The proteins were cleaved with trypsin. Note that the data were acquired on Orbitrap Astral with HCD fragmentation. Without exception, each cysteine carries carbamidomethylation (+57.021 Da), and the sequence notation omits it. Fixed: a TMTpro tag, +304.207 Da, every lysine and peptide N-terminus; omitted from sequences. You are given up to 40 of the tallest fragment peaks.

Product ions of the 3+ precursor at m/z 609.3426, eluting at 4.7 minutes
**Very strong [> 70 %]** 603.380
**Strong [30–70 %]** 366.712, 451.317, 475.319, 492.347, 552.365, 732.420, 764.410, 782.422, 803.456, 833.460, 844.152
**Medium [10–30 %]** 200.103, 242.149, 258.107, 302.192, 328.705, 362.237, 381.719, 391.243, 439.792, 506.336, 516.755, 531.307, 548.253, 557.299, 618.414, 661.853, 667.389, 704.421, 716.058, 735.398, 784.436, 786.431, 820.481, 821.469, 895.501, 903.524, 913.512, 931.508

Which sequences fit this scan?
- GLQEAQLDDTK | 99%

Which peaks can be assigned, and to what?
ion	m/z
int(AQ)	200.103
int(LQ)	242.149
int(QE)	258.107
b_1	362.237
y_1	451.317
b_2	475.319
y_2	552.365
b_3	603.380
y_3	667.389
a_4	704.421
b_4	732.420
y_4-H2O	764.410
y_4	782.422
b_5-NH3	786.431
b_5	803.456
y_5	895.501
a_6	903.524
b_6-H2O	913.512
b_6	931.508